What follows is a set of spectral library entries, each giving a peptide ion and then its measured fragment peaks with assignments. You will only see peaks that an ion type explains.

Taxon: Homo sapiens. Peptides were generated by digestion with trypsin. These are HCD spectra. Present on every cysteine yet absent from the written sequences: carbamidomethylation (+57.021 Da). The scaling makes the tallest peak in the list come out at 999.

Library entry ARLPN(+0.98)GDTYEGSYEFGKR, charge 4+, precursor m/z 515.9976
ion at 102.055, 106 [immonium E]
ion at 112.087, 21 [immonium R-NH3]
ion at 120.081, 102 [immonium F]
ion at 136.075, 999 [immonium Y]
ion at 145.060, 23 [GS internal]
ion at 175.118, 148 [y1]
ion at 189.086, 19 [DT-CO internal]
ion at 211.118, 119 [b2-NH3]
ion at 217.080, 19 [DT internal]
ion at 228.145, 160 [b2]
ion at 237.123, 179 [TY-CO internal]
ion at 254.155, 21 [y4^2]
ion at 265.118, 175 [TY internal]
ion at 293.112, 110 [YE internal]
ion at 309.671, 22 [y5-H2O^2]
ion at 313.234, 55 [a3]
ion at 341.229, 199 [b3]
ion at 360.235, 130 [y3]
ion at 385.134, 44 [PN(+0.98)GD internal]
ion at 400.206, 61 [y6^2]
ion at 404.700, 39 [b8-H2O^2]
ion at 413.703, 45 [b8^2]
ion at 438.286, 19 [b4]
ion at 443.723, 74 [y7^2]
ion at 463.226, 69 [y8-H2O^2]
ion at 472.235, 362 [y8^2]
ion at 507.303, 285 [y4]
ion at 527.750, 285 [y9-H2O^2]
ion at 536.757, 197 [y9^2]
ion at 553.308, 153 [b5]
ion at 610.333, 138 [b6]
ion at 618.283, 86 [y10^2]
ion at 636.345, 226 [y5]
ion at 668.814, 21 [y11^2]
ion at 707.342, 21 [b7-H2O]
ion at 725.356, 234 [b7]
ion at 782.378, 52 [y6-NH3]
ion at 799.411, 137 [y6]
ion at 808.393, 128 [b8-H2O]
ion at 809.382, 18 [b8-NH3]
ion at 826.401, 81 [b8]
ion at 886.432, 64 [y7]
ion at 925.441, 24 [y8-H2O]
ion at 943.466, 178 [y8]
ion at 1072.505, 77 [y9]
Chance of being right: 99%

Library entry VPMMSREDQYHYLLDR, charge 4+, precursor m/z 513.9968
ion at 101.071, 148 [immonium Q]
ion at 102.055, 104 [immonium E]
ion at 104.053, 198 [immonium M]
ion at 110.071, 999 [immonium H]
ion at 136.075, 715 [immonium Y]
ion at 169.133, 227 [a2]
ion at 175.118, 653 [y1]
ion at 197.128, 189 [b2]
ion at 403.228, 179 [y3]
ion at 408.719, 275 [y6^2]
ion at 516.314, 421 [y4]
ion at 575.937, 215 [y13^3]
ion at 576.272, 359 [y13^3 isotope]
ion at 619.616, 568 [y14^3]
ion at 651.965, 495 [y15^3]
ion at 679.375, 674 [y5]
ion at 684.337, 240 [b6-H2O]
ion at 816.432, 204 [y6]
ion at 863.397, 178 [y13^2]
ion at 928.918, 171 [y14^2]
Chance of being right: 99%